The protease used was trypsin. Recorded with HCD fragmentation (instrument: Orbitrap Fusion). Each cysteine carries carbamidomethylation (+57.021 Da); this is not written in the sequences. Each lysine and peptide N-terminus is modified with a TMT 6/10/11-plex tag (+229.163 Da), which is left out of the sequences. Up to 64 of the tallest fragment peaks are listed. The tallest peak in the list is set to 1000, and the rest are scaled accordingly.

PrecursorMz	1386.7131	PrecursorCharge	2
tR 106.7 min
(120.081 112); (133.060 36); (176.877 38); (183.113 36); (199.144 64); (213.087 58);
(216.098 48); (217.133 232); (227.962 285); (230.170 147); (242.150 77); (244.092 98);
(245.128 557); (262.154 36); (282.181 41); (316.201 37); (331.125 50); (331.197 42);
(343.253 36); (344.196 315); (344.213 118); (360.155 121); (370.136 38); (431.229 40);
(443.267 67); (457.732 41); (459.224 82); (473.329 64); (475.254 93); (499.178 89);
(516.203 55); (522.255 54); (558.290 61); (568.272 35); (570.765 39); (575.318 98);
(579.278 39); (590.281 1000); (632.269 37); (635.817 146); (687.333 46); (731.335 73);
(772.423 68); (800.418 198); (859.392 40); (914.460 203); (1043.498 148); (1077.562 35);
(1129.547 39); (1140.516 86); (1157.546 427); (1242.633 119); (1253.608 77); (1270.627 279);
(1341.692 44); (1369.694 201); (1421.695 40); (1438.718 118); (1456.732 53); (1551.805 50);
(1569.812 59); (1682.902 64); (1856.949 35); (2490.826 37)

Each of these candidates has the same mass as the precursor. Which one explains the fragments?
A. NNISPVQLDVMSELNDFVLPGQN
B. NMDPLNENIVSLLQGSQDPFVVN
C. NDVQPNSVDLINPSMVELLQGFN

Chosen: B (NMDPLNENIVSLLQGSQDPFVVN). Matched b and y ions: 2 for A, 16 for B and 2 for C.

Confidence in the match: confident, 99%
What each peak is: 120.081 [imm F], 133.060 [y1], 199.144 [int. VV], 213.087 [int. DP], 216.098 [int. SQ], 217.133 [int. PF-28], 230.170 [tag ion], 242.150 [int. LQ], 244.092 [int. NE], 245.128 [int. PF], 331.125 [int. SQD], 331.197 [y3], 344.196 [int. PFV], 344.213 [b1], 360.155 [int. DPF], 443.267 [int. PFVV], 459.224 [int. DPFV], 475.254 [b2], 558.290 [y5-17], 568.272 [int. PLNEN], 575.318 [y5], 590.281 [b3], 687.333 [b4], 772.423 [a5], 800.418 [b5], 914.460 [b6], 1043.498 [b7], 1129.547 [a8], 1140.516 [b8-17], 1157.546 [b8], 1242.633 [a9], 1253.608 [b9-17], 1270.627 [b9], 1369.694 [b10], 1438.718 [b11-18], 1456.732 [b11], 1551.805 [b12-18], 1569.812 [b12], 1682.902 [b13]